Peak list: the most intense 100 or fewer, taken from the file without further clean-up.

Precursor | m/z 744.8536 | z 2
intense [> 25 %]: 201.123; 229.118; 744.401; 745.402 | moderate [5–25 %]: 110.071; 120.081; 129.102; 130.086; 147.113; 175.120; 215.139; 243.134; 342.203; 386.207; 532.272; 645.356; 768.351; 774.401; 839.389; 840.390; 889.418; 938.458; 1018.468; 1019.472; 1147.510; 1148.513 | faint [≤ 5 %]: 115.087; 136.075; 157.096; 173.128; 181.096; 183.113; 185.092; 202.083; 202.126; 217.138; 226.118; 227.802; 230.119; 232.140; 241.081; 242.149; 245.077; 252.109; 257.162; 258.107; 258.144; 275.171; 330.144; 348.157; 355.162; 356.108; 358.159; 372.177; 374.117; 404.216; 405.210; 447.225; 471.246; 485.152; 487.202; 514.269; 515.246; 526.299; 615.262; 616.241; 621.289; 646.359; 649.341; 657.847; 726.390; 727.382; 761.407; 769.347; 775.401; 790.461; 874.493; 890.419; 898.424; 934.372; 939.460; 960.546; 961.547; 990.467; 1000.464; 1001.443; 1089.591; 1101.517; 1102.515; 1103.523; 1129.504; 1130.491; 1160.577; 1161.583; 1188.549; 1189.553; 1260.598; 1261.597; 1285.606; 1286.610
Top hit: DLLEEDELQEQK, confident, 99%
Modifications: none; Calculated mass: 1487.6991 Da; Matched intensity: 43%; Backbone bonds with an ion: 10 of 11; Protein match: Tyrosine-protein phosphatase non-receptor type 23 (Ptpn23, Q6PB44); Location: 461-472; Species: Mus musculus; Precursor neutral mass: 1487.693 Da; Order not shown by the fragments: D1-L2
Fragment matches:
147.113,y1
275.171,y2
404.216,y3
532.272,y4
645.356,y5
774.401,y6
889.418,y7
1018.468,y8
1147.510,y9
1260.598,y10
229.118,b2
342.203,b3
471.246,b4
129.102,y1-H2O
130.086,y1-NH3
257.162,y2-H2O
258.144,y2-NH3
386.207,y3-H2O
515.246,y4-NH3
1000.464,y8-H2O
1001.443,y8-NH3
1129.504,y9-H2O
1130.491,y9-NH3
201.123,a2
215.139,internal LE-CO
242.149,internal LQ
243.134,internal LE
245.077,internal ED
258.107,internal QE
356.108,internal EED-H2O
358.159,internal DEL
372.177,internal LEE
374.117,internal EED
487.202,internal LEED
202.126,a2+i
230.119,b2+i
646.359,y5+i
775.401,y6+i
890.419,y7+i
1019.472,y8+i
1148.513,y9+i
1261.597,y10+i

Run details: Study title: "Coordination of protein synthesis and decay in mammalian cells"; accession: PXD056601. The analysed material came from Mus musculus. Protease used: trypsin. Precursors were fragmented using HCD; instrument: Orbitrap Exploris 480.